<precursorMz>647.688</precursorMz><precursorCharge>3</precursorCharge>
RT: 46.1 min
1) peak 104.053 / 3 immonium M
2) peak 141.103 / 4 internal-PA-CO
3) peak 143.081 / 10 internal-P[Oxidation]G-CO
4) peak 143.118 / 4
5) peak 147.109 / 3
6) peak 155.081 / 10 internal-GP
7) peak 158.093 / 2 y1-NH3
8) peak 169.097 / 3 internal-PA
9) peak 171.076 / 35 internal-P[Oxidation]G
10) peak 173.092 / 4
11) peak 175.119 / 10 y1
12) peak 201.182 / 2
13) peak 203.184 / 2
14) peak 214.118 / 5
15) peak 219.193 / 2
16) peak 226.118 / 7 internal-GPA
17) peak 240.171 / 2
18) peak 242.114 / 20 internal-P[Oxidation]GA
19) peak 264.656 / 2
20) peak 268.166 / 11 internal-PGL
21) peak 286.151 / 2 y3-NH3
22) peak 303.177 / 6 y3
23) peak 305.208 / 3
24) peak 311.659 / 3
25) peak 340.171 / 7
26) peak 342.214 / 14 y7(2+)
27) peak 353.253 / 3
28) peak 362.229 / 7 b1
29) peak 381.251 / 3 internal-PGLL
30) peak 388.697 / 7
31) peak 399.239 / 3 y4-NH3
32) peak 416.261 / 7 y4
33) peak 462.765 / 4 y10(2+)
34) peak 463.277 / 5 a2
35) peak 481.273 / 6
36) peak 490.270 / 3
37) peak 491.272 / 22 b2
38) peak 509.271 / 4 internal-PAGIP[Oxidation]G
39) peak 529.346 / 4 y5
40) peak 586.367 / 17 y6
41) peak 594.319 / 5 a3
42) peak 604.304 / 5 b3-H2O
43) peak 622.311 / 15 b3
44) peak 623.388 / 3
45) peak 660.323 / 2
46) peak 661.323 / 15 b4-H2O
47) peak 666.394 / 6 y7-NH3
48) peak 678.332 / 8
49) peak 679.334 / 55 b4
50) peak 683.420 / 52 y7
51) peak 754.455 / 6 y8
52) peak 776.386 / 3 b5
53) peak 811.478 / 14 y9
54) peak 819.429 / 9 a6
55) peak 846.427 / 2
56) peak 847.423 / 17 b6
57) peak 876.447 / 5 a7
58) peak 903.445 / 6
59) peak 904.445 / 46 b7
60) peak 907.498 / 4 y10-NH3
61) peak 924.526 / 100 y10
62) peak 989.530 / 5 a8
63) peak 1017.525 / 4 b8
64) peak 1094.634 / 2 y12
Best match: [iTRAQ8plex]-GEMGPAGIP[Oxidation]GAPGLLGAR - 99%
Modified residues: an iTRAQ 8-plex tag on the N-terminus and oxidation on P9
Theoretical neutral mass: 1940.0456 Da
Cleavages seen: 16 of 17
Observed mass: 1940.042 Da
Residues the ladder does not order: G16-A17

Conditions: organism=Capra hircus. Sample details: strain: Anhui white goat; material: ovary; itraq mix: prepubertal and pubertal ovaries. Digestion of the proteins employed trypsin. The instrument was Q Exactive HF.